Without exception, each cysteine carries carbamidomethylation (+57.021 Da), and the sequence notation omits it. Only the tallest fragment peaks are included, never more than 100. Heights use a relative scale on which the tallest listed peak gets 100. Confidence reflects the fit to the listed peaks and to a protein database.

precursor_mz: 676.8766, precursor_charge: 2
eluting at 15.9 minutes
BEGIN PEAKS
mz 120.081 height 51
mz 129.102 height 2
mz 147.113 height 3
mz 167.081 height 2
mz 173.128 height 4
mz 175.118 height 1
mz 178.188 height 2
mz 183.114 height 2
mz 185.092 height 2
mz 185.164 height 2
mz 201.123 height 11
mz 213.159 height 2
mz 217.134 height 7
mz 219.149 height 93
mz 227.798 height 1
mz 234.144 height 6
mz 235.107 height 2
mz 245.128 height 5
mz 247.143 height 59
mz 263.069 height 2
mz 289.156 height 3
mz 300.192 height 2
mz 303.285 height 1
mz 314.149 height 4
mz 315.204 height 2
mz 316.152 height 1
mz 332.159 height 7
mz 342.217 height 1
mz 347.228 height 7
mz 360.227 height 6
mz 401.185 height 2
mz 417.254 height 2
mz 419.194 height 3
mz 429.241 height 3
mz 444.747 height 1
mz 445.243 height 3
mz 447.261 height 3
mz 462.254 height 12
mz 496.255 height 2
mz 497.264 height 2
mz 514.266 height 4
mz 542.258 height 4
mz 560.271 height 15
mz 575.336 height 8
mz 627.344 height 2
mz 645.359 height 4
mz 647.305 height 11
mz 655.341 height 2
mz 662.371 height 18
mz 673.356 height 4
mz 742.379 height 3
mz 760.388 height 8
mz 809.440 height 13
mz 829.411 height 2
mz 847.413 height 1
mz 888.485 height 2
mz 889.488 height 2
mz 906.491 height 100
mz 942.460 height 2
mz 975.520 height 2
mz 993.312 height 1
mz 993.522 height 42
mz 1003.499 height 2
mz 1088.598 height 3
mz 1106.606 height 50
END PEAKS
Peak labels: 147.113 -> y1, 234.144 -> y2, 347.228 -> y3, 462.254 -> y4, 575.336 -> y5, 662.371 -> y6, 809.440 -> y7, 906.491 -> y8, 993.522 -> y9, 497.264 -> y9(2+), 1106.606 -> y10, 247.143 -> b2, 360.227 -> b3, 447.261 -> b4, 129.102 -> y1-18, 888.485 -> y8-18, 444.747 -> y8-18(2+), 975.520 -> y9-18, 1088.598 -> y10-18, 342.217 -> b3-18, 219.149 -> a2, 167.081 -> int SP-18, 173.128 -> int LS-28, 183.114 -> int LS-18, 185.092 -> int SP, 185.164 -> int VL-28, 201.123 -> int LS, 213.159 -> int VL, 217.134 -> int PF-28, 235.107 -> int FS, 245.128 -> int PF, 300.192 -> int VLS, 314.149 -> int SPF-18, 316.152 -> int SLD, 332.159 -> int SPF, 419.194 -> int SPFS, 445.243 -> int LSPF, 560.271 -> int PFSLD, 673.356 -> int PFSLDL, 120.081 -> immonium F
Shortlist:
1) FVLSPFSLDLSK	0.99
Formula: C65H101N13O18; Intensity explained: 89%; Precursor neutral mass: 1351.739 Da; Stretches of unproven order: F1-V2

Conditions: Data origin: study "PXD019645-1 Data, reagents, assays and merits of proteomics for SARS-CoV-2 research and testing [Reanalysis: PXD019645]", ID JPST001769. The peptides come from proteins digested with trypsin. The data come from Orbitrap Fusion Lumos.